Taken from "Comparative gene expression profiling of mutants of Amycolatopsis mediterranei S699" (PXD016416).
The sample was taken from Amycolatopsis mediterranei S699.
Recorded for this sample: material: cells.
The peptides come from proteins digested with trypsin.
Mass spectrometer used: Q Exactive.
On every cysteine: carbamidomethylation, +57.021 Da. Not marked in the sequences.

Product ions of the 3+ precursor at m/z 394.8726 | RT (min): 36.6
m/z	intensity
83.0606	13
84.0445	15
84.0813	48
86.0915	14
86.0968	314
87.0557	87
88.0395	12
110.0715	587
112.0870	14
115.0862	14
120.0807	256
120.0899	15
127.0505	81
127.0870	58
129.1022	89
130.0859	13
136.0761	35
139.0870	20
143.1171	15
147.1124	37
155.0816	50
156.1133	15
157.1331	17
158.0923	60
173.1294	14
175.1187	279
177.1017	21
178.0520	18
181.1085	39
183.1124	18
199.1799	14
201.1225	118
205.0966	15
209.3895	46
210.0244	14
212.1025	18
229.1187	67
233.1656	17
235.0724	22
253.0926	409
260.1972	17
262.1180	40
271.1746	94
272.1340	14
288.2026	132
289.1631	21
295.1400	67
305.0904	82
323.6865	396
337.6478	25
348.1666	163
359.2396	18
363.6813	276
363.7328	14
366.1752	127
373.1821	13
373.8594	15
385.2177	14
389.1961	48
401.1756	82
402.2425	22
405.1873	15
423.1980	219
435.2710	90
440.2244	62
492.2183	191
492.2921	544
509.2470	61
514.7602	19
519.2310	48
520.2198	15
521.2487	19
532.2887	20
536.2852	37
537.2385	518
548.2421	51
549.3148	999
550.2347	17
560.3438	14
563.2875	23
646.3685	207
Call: HDLGNPGGFLR
Est. probability: 99%
Elemental formula: C52H79N17O15
Calculated monoisotopic mass: 1181.5942 Da
Precursor error: +1.5 ppm
Share of listed intensity explained: 79%
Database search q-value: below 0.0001
Precursor neutral mass: 1181.596 Da
Fragment assignments:
- 86.0968: immonium L/I
- 87.0557: immonium N
- 88.0395: immonium D
- 110.0715: immonium H
- 112.0870: immonium R-NH3
- 120.0807: immonium F
- 127.0505: b2^2
- 127.0870: internal-PG-CO
- 155.0816: internal-PG
- 158.0923: y1-NH3
- 175.1187: y1
- 177.1017: internal-GF-CO
- 201.1225: internal-DL-CO
- 205.0966: internal-GF
- 212.1025: b4^2
- 229.1187: internal-DL
- 253.0926: b2
- 262.1180: internal-GGF
- 271.1746: y2-NH3
- 288.2026: y2
- 323.6865: y6^2
- 337.6478: b7-NH3^2
- 348.1666: b3-H2O
- 366.1752: b3
- 389.1961: parent-NH3^3
- 405.1873: b4-H2O
- 423.1980: b4
- 435.2710: y3
- 492.2921: y4
- 509.2470: a5
- 514.7602: y10-NH3^2
- 519.2310: b5-H2O
- 520.2198: b5-NH3
- 532.2887: y5-NH3
- 537.2385: b5
- 549.3148: y5
- 646.3685: y6